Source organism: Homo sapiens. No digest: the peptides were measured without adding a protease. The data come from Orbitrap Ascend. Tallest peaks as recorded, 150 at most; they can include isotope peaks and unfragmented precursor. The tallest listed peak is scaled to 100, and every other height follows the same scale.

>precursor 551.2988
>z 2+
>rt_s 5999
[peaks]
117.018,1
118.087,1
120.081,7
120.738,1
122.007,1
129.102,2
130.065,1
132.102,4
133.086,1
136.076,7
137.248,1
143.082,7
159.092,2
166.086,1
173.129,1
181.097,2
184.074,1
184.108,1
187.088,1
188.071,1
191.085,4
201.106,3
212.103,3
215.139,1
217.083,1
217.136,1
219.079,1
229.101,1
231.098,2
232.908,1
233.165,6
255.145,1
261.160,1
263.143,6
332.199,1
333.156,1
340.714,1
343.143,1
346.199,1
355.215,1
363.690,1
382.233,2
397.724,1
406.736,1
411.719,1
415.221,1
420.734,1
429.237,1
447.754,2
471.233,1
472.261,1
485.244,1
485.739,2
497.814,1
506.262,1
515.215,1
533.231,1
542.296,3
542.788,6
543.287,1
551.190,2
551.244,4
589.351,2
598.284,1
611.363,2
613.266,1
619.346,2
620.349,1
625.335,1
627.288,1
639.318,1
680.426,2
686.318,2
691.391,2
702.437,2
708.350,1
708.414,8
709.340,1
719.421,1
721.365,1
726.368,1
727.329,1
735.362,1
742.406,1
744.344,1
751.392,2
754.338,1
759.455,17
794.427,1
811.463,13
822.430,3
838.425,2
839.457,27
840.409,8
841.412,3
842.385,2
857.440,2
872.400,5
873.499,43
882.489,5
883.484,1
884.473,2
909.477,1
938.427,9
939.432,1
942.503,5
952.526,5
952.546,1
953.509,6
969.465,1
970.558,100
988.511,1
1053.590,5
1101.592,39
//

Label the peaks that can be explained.
970.558: y9
873.499: y8
1101.592: precursor
839.457: b8
759.455: y7
811.463: a8
542.788: precursor-NH3++
263.143: y2
132.102: y1
201.106: a2
822.430: b8-NH3
212.103: int PN
542.296: precursor-H2O++
702.437: y6
589.351: y5
229.101: b2
411.719: b8-NH3++
543.287: precursor-NH3++ M+1
343.143: b3
726.368: b7
709.340: b7-NH3
184.108: int PN-CO
363.690: b7++

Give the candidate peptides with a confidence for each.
{"MPNGLRGLML": 0.99}

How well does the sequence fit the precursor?
Theory gives m/z 551.2990; the error is then -0.4 ppm.